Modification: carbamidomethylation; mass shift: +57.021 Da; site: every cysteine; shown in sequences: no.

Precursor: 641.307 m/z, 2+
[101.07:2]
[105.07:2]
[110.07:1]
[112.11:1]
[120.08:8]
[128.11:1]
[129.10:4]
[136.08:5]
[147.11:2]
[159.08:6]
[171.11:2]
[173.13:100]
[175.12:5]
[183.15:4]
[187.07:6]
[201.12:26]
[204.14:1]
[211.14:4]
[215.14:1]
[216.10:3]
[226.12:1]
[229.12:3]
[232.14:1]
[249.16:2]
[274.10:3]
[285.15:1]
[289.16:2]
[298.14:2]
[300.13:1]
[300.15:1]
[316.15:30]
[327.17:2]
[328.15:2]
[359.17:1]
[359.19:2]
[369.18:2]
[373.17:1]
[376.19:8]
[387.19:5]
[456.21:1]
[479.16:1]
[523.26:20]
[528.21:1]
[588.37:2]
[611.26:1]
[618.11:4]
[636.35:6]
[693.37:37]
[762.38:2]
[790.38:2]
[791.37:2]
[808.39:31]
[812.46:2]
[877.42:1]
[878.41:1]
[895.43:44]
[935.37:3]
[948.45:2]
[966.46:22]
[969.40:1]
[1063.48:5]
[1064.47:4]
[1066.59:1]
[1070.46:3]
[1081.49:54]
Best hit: SIDASN[Deamidated]GIFSNR
Conf.: confident, 99%
Also possible: none found
PTMs: deamidation on N6; Molecular formula: C53H84N16O21; Calculated monoisotopic mass: 1280.5997 Da; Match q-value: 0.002; Protein: UDP-glucuronosyltransferase (NCAV_1269, A0A2K5AS08); Position in protein: 63-74; Protein's organism: Candidatus Nitrosocaldus; Observed mass: 1280.599 Da
Peak assignments: 120.08 -> immonium F; 159.08 -> int AS; 171.11 -> int GI; 173.13 -> a2; 175.12 -> y1; 187.07 -> int DA; 201.12 -> b2; 229.12 -> int ID; 274.10 -> int DAS; 289.16 -> y2; 298.14 -> b3-H2O; 300.15 -> int IDA; 316.15 -> b3; 359.17 -> y3-NH3; 359.19 -> a4; 369.18 -> b4-H2O; 373.17 -> int SN[Deamidated]GI; 376.19 -> y3; 387.19 -> b4; 456.21 -> b5-H2O; 523.26 -> y4; 636.35 -> y5; 693.37 -> y6; 790.38 -> y7-H2O; 791.37 -> y7-NH3; 808.39 -> y7; 877.42 -> y8-H2O; 895.43 -> y8; 948.45 -> y9-H2O; 966.46 -> y9; 1063.48 -> y10-H2O; 1064.47 -> y10-NH3; 1081.49 -> y10

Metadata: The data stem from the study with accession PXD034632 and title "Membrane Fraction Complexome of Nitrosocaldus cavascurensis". Organism(s): Candidatus Nitrosocaldus cavascurensis. Sample conditions: material: cell membrane fraction; medium: freshwater medium with 1 mM ammonium chloride and 1 mM pyruvate; setting: bioreactor batch culture at 68 °C, pH 7.0; extract: n-dodecyl-beta-D-maltoside solubilized membrane proteins, blue-native PAGE gel bands. Peptides were generated by digestion with trypsin. Analysis was carried out on Q Exactive HF. Fragment peaks have been charge-reduced to 1+ wherever their charge could be determined.